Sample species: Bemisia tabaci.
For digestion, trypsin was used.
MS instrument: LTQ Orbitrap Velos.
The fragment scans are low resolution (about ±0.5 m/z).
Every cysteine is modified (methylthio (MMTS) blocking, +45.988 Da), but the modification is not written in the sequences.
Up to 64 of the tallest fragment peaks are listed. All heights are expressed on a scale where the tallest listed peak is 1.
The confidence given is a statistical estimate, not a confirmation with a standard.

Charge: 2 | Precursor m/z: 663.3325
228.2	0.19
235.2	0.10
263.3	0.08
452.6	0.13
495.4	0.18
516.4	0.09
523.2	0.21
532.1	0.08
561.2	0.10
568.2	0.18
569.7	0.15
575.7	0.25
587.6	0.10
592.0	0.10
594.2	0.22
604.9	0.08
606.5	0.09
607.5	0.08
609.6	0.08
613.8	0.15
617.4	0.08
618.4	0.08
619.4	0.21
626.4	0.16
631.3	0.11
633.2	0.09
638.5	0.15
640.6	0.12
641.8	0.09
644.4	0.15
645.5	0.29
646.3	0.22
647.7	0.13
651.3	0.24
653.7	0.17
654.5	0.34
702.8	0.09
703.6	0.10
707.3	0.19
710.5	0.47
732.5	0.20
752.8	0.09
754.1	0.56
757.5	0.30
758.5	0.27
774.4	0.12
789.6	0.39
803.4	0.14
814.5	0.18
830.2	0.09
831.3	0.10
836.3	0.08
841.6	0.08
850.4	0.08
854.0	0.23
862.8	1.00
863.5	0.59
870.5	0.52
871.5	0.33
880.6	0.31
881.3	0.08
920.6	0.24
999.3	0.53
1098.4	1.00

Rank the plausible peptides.
VQVEYIANCIK, very high, 99%

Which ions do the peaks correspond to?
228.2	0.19 b2
235.2	0.10 unassigned
263.3	0.08 unassigned
452.6	0.13 unassigned
495.4	0.18 unassigned
516.4	0.09 unassigned
523.2	0.21 y4
532.1	0.08 unassigned
561.2	0.10 unassigned
568.2	0.18 unassigned
569.7	0.15 unassigned
575.7	0.25 unassigned
587.6	0.10 unassigned
592.0	0.10 unassigned
594.2	0.22 y5
604.9	0.08 unassigned
606.5	0.09 unassigned
607.5	0.08 unassigned
609.6	0.08 unassigned
613.8	0.15 y10++
617.4	0.08 unassigned
618.4	0.08 unassigned
619.4	0.21 b5
626.4	0.16 unassigned
631.3	0.11 unassigned
633.2	0.09 unassigned
638.5	0.15 unassigned
640.6	0.12 unassigned
641.8	0.09 unassigned
644.4	0.15 unassigned
645.5	0.29 unassigned
646.3	0.22 unassigned
647.7	0.13 unassigned
651.3	0.24 unassigned
653.7	0.17 unassigned
654.5	0.34 p-H2O++
702.8	0.09 unassigned
703.6	0.10 unassigned
707.3	0.19 y6
710.5	0.47 unassigned
732.5	0.20 b6
752.8	0.09 unassigned
754.1	0.56 unassigned
757.5	0.30 unassigned
758.5	0.27 unassigned
774.4	0.12 unassigned
789.6	0.39 unassigned
803.4	0.14 b7
814.5	0.18 unassigned
830.2	0.09 unassigned
831.3	0.10 unassigned
836.3	0.08 unassigned
841.6	0.08 unassigned
850.4	0.08 unassigned
854.0	0.23 unassigned
862.8	1.00 unassigned
863.5	0.59 unassigned
870.5	0.52 y7
871.5	0.33 y7 13C
880.6	0.31 unassigned
881.3	0.08 unassigned
920.6	0.24 unassigned
999.3	0.53 y8
1098.4	1.00 y9

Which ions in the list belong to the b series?
b2, b5, b6 and b7.

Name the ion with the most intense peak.
The ion y9 accounts for m/z 1098.4: the last 9 residues (VEYIANCIK), charge 1+.

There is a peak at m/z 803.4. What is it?
That peak, m/z 803.4, is b7: the first 7 residues (VQVEYIA), charge 1+.